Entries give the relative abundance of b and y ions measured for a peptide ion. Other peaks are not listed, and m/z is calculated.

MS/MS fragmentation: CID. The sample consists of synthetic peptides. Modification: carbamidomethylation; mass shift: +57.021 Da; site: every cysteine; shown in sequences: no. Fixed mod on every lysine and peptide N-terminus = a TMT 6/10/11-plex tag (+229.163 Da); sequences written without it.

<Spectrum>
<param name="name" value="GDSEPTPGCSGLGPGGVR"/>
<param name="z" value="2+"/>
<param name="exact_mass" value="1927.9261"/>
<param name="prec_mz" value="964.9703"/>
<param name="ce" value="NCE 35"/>
<MZ>1311.647 618.293 1113.547 1527.722 402.219 816.394 489.251 1387.636 799.442 542.305 1444.658 712.410 1440.690 1754.822 715.346 485.283 1130.499 1016.494 1214.595 1217.531 1274.552 655.389 1642.749 287.192 557.277 1655.753 331.209 508.751 656.327 913.446 970.468 1598.732</MZ>
<intensity>1000 620 560 480 420 310 150 120 100 90 80 70 70 70 60 50 50 40 40 40 40 30 30 20 20 20 10 10 10 10 10 10</intensity>
<label>"y14" "b4" "y12" "y16" "b2" "b6" "b3" "b12" "y9" "y6" "b13" "y8" "y15" "b17" "b5" "y5" "b9" "y11" "y13" "b10" "b11" "y7" "y17" "b1" "y12++" "b16" "y3" "y11++" "y14++" "b7" "b8" "b15"</label>
</Spectrum>

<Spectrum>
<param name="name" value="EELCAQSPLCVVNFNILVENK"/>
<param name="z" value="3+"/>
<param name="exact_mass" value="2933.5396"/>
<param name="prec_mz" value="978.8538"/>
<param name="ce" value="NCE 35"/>
<MZ>960.466 831.514 619.361 718.430 944.598 1047.498 376.276 832.407 490.319 1058.641 1257.635 472.803 1205.709 1319.752 1615.802 601.339 759.448 761.370 839.463 1052.077 603.358 896.005 1288.674 1516.734 988.048 1087.596 1144.551 1167.611 1418.820 1517.889 359.213 416.260 488.255 529.824 660.380 1224.153 1417.665 1729.845 1876.913</MZ>
<intensity>1000 815 703 629 518 518 444 444 370 370 259 222 222 222 222 185 185 185 185 185 148 148 148 148 111 111 111 111 111 111 74 74 74 74 74 74 74 37 37</intensity>
<label>"b6" "y5" "y3" "y4" "y6" "b7" "y1" "b5" "y2" "y7" "b9" "y6++" "y8" "y9" "b12" "b3" "y11++" "b4" "y12++" "y16++" "y8++" "y13++" "y20++" "b11" "y15++" "y17++" "b8" "y18++" "y10" "y11" "b1" "y5++" "b2" "y7++" "y9++" "y19++" "b10" "b13" "b14"</label>
</Spectrum>

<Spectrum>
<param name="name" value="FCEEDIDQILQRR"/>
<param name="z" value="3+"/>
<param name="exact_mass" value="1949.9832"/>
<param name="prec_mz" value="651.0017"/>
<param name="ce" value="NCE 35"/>
<MZ>407.256 521.312 910.381 1138.492 888.943 230.143 578.825 666.312 795.354 537.269 787.883 377.239 343.227 643.347 813.505 1023.465 572.363 1266.551 459.279 464.770 685.447 707.868 928.532 1041.616 286.685 331.220</MZ>
<intensity>1000 950 660 310 230 150 130 130 120 110 90 80 70 70 70 70 60 50 30 30 20 20 20 20 10 10</intensity>
<label>"y6++" "y8++" "b5" "b7" "b12++" "y3++" "y9++" "b3" "b4" "b2" "y12++" "b1" "y5++" "y10++" "y6" "b6" "y4" "b8" "y3" "y7++" "y5" "y11++" "y7" "y8" "y4++" "y2"</label>
</Spectrum>

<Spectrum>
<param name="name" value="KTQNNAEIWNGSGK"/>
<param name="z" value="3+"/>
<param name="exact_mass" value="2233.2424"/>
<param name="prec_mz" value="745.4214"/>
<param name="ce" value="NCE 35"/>
<MZ>679.396 622.854 877.473 691.394 577.351 772.435 829.457 558.332 990.557 522.814 857.967 433.297 520.329 901.484 930.577 1244.700 1357.784 376.276 465.792 587.428 1119.600 688.476 773.894 1044.620 408.771 709.865 816.534 929.994 1115.657 1190.637</MZ>
<intensity>1000 850 450 410 360 250 220 210 130 120 120 110 90 90 50 50 50 40 40 40 40 30 30 30 20 20 20 20 20 20</intensity>
<label>"b8++" "b7++" "y6" "y5" "y4" "b9++" "b10++" "b6++" "y7" "b5++" "b11++" "y2" "y3" "b12++" "b4" "b7" "b8" "y1" "b4++" "b1" "y8" "b2" "y12++" "b5" "b3++" "y11++" "b3" "b13++" "b6" "y9"</label>
</Spectrum>

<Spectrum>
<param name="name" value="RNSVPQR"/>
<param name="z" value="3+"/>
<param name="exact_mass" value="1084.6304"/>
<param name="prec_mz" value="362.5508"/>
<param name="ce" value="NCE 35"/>
<MZ>400.230 456.267 343.711 175.119 294.177 392.237 200.619 193.639 250.661 586.331 303.178 350.690 499.299 700.374 293.669 500.314 587.346 686.415 386.271 250.153</MZ>
<intensity>1000 880 590 320 230 170 150 140 140 100 90 80 70 40 30 30 30 30 20 10</intensity>
<label>"y3" "b6++" "b4++" "y1" "b3++" "b5++" "y3++" "b1++" "b2++" "y5" "y2" "y6++" "y4" "y6" "y5++" "b2" "b3" "b4" "b1" "y4++"</label>
</Spectrum>

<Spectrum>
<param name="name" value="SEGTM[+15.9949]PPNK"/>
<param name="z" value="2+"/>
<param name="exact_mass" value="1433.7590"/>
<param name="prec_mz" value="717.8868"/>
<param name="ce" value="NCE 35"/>
<MZ>684.424 751.349 604.314 376.276 446.245 587.371 831.460 989.529 503.266 1059.498 490.319 317.202 932.507 416.233 848.402 945.455 1118.571 342.716 495.268</MZ>
<intensity>1000 463 268 207 195 122 122 110 98 73 61 49 49 24 24 24 24 12 12</intensity>
<label>"y4" "b5" "b4" "y1" "b2" "y3" "y5" "y7" "b3" "b8" "y2" "b1" "y6" "y5++" "b6" "b7" "y8" "y4++" "y7++"</label>
</Spectrum>